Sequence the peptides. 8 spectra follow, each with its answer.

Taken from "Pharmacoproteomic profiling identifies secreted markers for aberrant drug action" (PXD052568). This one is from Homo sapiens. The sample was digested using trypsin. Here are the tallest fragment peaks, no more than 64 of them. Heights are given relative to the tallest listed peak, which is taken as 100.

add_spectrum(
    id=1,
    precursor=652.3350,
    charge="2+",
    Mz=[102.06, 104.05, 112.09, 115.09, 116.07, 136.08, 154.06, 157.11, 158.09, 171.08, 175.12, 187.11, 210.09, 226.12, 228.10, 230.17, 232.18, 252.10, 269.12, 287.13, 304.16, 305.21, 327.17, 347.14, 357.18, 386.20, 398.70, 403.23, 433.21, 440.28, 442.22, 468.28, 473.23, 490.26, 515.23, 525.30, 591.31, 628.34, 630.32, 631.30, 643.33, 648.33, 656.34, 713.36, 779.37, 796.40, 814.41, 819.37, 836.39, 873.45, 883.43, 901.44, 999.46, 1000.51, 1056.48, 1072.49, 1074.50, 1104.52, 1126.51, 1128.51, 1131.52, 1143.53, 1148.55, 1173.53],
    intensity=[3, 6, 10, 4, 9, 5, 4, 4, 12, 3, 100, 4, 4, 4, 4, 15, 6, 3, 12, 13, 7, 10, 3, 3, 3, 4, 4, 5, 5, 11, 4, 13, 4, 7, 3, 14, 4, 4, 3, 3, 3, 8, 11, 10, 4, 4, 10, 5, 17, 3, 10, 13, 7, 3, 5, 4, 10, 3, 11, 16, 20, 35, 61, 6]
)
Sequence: [TMTpro]-YGMGTSVER (confidence 99%)
Precursor mass error: -0.6 ppm
Protein's organism: Homo sapiens
Fragment annotation: y1 (175.12), y8 (836.39), b2 (525.30), b1 (468.28), b6 (901.44), y2-NH3 (287.13), y1-NH3 (158.09), b3 (656.34), a1 (440.28), b4 (713.36), b6-H2O (883.43), tag ion (305.21), Imm-R-NH3 (112.09), b5 (814.41), y6 (648.33), y2 (304.16), y4 (490.26), Imm-M (104.05), y3 (403.23), y8-NH3 (819.37), Imm-Y (136.08), b5-H2O (796.40), y3-NH3 (386.20), y5 (591.31), y7 (779.37), a3 (628.34), y4-NH3 (473.23), internal-SV (187.11), y1-H2O (157.11), precursor-H2O++ (643.33), y6-NH3 (631.30), Imm-E (102.06), a6 (873.45), b7 (1000.51), internal-GMGT (347.14), y6-H2O (630.32)

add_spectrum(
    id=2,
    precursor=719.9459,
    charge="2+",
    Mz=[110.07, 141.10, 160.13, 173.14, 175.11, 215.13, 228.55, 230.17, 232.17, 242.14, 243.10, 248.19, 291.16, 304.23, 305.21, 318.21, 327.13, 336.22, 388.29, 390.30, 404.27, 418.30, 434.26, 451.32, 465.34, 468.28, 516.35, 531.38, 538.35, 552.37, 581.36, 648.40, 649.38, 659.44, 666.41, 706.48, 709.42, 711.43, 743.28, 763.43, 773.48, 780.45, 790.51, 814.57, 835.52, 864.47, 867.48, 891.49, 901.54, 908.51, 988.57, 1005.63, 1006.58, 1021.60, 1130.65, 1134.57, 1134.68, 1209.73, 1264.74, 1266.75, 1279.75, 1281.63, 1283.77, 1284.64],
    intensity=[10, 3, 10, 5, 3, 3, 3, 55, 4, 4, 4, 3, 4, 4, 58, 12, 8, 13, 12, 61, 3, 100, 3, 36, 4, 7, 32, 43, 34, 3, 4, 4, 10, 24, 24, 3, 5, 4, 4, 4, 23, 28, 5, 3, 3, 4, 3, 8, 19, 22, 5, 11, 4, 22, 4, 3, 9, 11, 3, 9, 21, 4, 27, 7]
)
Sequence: [TMTpro]-ILQNQSK[TMTpro] (confidence 99%)
Precursor mass error: -2.0 ppm
Protein's organism: Homo sapiens
Fragment annotation: b1 (418.30), a1 (390.30), tag ion (305.21), b2 (531.38), y1 (451.32), y2 (538.35), y4 (780.45), y3 (666.41), b3 (659.44), b4 (773.48), y5 (908.51), y6 (1021.60), b5 (901.54), y3-NH3 (649.38), y5-NH3 (891.49), b6 (988.57), precursor-NH3++ (711.43), y4-NH3 (763.43), y3-H2O (648.40)

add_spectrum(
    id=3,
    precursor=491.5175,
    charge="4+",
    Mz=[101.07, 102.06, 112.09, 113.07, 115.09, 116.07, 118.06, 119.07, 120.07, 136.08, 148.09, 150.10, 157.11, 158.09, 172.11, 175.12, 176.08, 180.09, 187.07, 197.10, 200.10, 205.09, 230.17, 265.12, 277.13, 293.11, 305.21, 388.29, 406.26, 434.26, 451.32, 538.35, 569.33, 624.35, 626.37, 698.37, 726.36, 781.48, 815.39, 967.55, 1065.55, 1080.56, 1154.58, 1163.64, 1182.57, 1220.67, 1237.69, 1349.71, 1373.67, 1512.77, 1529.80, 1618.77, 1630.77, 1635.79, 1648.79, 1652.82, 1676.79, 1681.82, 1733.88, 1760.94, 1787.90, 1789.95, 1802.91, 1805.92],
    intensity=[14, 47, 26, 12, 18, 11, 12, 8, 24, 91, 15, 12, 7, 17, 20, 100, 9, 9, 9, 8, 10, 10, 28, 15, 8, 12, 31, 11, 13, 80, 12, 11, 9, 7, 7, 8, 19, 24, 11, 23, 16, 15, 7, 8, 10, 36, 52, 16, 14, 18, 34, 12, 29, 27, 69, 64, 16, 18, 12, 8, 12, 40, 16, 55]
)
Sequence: [TMTpro]-EYEGGRGESSK[TMTpro]R (confidence 90%)
Precursor mass error: -0.4 ppm
Protein's organism: Homo sapiens
Fragment annotation: y1 (175.12), Imm-Y (136.08), b1 (434.26), y9 (1237.69), Imm-E (102.06), y9-NH3 (1220.67), y11 (1529.80), tag ion (305.21), Imm-R-NH3 (112.09), y4 (781.48), y6 (967.55), b3 (726.36), y11-NH3 (1512.77), y1-NH3 (158.09), y10-NH3 (1349.71), a1 (406.26), b8 (1182.57), a2 (569.33), y8-NH3 (1163.64), a3 (698.37), y1-H2O (157.11), a8 (1154.58)

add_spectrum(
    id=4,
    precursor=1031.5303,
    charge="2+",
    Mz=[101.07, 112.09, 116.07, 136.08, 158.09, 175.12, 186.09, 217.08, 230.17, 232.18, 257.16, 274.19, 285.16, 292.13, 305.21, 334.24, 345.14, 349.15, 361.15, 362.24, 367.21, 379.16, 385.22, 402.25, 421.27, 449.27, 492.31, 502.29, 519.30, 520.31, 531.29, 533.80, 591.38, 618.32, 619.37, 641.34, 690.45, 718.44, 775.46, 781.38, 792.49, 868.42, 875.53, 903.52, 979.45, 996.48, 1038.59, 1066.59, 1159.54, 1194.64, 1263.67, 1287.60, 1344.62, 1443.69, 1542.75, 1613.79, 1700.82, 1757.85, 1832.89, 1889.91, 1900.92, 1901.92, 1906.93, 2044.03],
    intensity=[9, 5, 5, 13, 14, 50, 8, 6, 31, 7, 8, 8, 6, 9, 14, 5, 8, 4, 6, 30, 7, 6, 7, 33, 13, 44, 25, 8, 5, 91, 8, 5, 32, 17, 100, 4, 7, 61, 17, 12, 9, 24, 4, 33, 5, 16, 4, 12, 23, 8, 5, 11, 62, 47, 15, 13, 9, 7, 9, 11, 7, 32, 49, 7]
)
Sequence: [TMTpro]-GSAVVGQYQSYSEQVR (confidence 99%)
Precursor mass error: +0.4 ppm
Protein's organism: Homo sapiens
Fragment annotation: b4 (619.37), b3 (520.31), y11 (1344.62), b5 (718.44), y1 (175.12), y12 (1443.69), b2 (449.27), y3 (402.25), b7 (903.52), a4 (591.38), b1 (362.24), a3 (492.31), y7 (868.42), y9 (1159.54), b6 (775.46), y5 (618.32), y8 (996.48), y13 (1542.75), y1-NH3 (158.09), tag ion (305.21), y14 (1613.79), Imm-Y (136.08), a2 (421.27), b8 (1066.59), y6 (781.38), y10 (1287.60), y15 (1700.82), internal-QY (292.13), Imm-Q (101.07), b9 (1194.64), y2 (274.19), internal-GQ (186.09), y2-NH3 (257.16), y4 (531.29), internal-SEQ (345.14), b3-H2O (502.29), a5 (690.45), y3-NH3 (385.22), internal-VGQ (285.16), internal-YQS (379.16), internal-SE (217.08), internal-YQS-H2O (361.15), a1 (334.24), Imm-R-NH3 (112.09), y8-NH3 (979.45), b10-H2O (1263.67), a7 (875.53), a8 (1038.59), internal-GQY (349.15)

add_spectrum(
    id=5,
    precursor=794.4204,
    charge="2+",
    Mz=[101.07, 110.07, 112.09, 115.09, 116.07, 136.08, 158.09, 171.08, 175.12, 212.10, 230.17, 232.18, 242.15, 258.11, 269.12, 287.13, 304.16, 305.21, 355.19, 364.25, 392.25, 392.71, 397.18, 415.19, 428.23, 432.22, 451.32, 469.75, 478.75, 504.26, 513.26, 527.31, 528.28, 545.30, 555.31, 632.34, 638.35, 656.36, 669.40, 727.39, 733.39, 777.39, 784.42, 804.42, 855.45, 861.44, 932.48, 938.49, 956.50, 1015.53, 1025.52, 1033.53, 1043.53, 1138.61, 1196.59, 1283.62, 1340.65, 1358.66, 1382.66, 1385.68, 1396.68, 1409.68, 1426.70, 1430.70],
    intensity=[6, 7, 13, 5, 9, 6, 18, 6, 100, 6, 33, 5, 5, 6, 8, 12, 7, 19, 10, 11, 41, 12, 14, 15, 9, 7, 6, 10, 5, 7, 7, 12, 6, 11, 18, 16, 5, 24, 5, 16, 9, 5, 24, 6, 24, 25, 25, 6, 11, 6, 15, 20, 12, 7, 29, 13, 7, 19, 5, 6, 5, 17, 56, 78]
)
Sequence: [TMTpro]-SYTAGATSLQER (confidence 99%)
Precursor mass error: +2.4 ppm
Protein's organism: Homo sapiens
Fragment annotation: y1 (175.12), b1 (392.25), y11 (1196.59), y9 (932.48), y8 (861.44), b3 (656.36), b5 (784.42), b6 (855.45), y10 (1033.53), tag ion (305.21), y1-NH3 (158.09), b2 (555.31), b4 (727.39), y5 (632.34), b8-H2O (1025.52), y3-NH3 (415.19), Imm-R-NH3 (112.09), y2-NH3 (287.13), b8 (1043.53), a2 (527.31), y4 (545.30), a1 (364.25), b7 (956.50), y6 (733.39), b9-H2O (1138.61), y3 (432.22), y2 (304.16), y7 (804.42), Imm-Q (101.07), y4-NH3 (528.28), Imm-Y (136.08), internal-QE (258.11), b7-H2O (938.49), b11-NH3 (1396.68), internal-LQ (242.15), b3-H2O (638.35)

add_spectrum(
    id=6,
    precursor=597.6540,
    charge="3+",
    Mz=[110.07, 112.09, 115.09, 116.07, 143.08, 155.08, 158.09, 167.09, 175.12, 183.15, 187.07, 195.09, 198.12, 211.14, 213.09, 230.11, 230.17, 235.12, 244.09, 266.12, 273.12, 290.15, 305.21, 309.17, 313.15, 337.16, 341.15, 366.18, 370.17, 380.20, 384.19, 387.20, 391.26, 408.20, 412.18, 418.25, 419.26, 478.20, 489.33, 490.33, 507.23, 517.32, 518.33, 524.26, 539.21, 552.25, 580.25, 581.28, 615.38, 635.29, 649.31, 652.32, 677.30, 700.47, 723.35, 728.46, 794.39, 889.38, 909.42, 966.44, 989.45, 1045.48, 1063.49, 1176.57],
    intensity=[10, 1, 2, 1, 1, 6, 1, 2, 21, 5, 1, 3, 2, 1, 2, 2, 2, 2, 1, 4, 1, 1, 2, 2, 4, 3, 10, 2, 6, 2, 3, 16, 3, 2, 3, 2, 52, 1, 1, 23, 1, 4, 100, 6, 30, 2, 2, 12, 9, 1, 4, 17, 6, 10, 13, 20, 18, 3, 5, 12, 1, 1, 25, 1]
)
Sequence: [TMTpro]-NVPLPGDAAAGHPDR (confidence 99%)
Precursor mass error: +0.3 ppm
Protein's organism: Homo sapiens
Fragment annotation: b2 (518.33), b1 (419.26), y11 (1063.49), a2 (490.33), y1 (175.12), b4 (728.46), y8 (794.39), y6 (652.32), y3 (387.20), y7 (723.35), y5 (581.28), y10 (966.44), a4 (700.47), Imm-H (110.07), internal-PGDA (341.15), b3 (615.38), y3-NH3 (370.17), internal-PG (155.08), y4 (524.26), y9 (909.42), internal-PL-CO (183.15), internal-AGH (266.12), internal-PGDAA (412.18), a1 (391.26), internal-GH (195.09), internal-AAGH (337.16), internal-GH-CO (167.09), internal-HP (235.12), tag ion (305.21), internal-AA-CO (115.09), internal-PD (213.09), y2-NH3 (273.12), internal-GDA (244.09), internal-PL (211.14), Imm-R-NH3 (112.09), y1-NH3 (158.09), y11-H2O (1045.48), internal-DA (187.07), y2 (290.15), y12 (1176.57), internal-AA (143.08), y4-NH3 (507.23), y6-NH3 (635.29)

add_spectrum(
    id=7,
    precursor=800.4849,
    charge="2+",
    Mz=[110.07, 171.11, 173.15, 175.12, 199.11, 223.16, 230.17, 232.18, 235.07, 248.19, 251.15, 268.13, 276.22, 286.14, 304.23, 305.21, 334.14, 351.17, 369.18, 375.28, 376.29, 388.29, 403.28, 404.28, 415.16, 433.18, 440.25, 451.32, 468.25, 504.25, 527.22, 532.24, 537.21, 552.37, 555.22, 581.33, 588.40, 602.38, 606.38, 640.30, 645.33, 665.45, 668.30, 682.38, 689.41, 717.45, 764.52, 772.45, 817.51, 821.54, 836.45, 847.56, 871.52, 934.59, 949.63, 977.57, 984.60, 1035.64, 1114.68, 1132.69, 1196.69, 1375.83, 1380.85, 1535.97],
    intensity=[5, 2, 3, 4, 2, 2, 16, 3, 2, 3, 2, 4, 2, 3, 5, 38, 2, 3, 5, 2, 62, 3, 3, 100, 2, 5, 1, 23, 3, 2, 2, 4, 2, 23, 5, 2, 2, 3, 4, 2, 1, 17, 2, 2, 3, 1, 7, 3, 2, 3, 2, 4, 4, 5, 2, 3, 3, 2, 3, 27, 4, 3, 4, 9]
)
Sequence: [TMTpro]-VPTSM[Oxidation]VLTK[TMTpro] (confidence 99%)
Precursor mass error: -0.6 ppm
Protein's organism: Homo sapiens
Fragment annotation: b1 (404.28), a1 (376.29), tag ion (305.21), y8-CH4SO (1132.69), y1 (451.32), y2 (552.37), y3 (665.45), y4 (764.52), internal-PTSM[Oxidation] (433.18), y6-CH4SO (934.59), y8 (1196.69), y5-CH4SO (847.56), b6-CH4SO (871.52), internal-PTS-H2O (268.13), internal-PTSM[Oxidation]V (532.24), b5-CH4SO (772.45), b3 (602.38), internal-PTS (286.14), b4 (689.41), b7-CH4SO (984.60), internal-PT (199.11), b5 (836.45), internal-PT-CO (171.11), internal-SM[Oxidation] (235.07), y7-CH4SO (1035.64), internal-SM[Oxidation]V (334.14), internal-PTSM[Oxidation]VL (645.33)

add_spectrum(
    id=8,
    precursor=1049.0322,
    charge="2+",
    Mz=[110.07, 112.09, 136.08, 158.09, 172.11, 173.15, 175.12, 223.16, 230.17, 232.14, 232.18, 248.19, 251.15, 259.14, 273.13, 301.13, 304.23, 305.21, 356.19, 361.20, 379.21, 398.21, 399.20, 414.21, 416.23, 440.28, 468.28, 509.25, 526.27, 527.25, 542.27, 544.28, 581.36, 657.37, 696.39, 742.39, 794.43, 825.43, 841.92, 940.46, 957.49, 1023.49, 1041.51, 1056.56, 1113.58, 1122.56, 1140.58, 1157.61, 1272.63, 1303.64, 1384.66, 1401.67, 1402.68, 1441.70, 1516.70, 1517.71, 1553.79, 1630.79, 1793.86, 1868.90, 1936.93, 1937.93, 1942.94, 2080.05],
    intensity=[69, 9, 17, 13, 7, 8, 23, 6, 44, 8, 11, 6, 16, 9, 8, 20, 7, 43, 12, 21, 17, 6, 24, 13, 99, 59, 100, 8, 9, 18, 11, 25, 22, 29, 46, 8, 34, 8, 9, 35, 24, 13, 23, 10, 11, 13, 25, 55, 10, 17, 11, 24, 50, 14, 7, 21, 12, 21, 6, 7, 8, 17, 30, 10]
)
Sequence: [TMTpro]-YLDEDTVYHLQPSGR (confidence 99%)
Precursor mass error: -0.0 ppm
Protein's organism: Homo sapiens
Fragment annotation: b1 (468.28), y4 (416.23), Imm-H (110.07), a1 (440.28), y10 (1157.61), b3 (696.39), tag ion (305.21), b5 (940.46), y7 (794.43), y6 (657.37), y5 (544.28), b7 (1140.58), y12 (1401.67), y4-NH3 (399.20), y8 (957.49), b6 (1041.51), y1 (175.12), b2 (581.36), internal-YH (301.13), y5-NH3 (527.25), Imm-Y (136.08), b8 (1303.64), internal-HLQ (379.21), internal-HL (251.15), b6-H2O (1023.49), b7-H2O (1122.56), internal-YHL (414.21), y1-NH3 (158.09), b10 (1553.79), internal-YHLQ (542.27), y9 (1056.56), y11 (1272.63), y5-H2O (526.27), Imm-R-NH3 (112.09), b4 (825.43), y2 (232.14), internal-YH-CO (273.13), y13 (1516.70), y4-H2O (398.21), internal-HL-CO (223.16)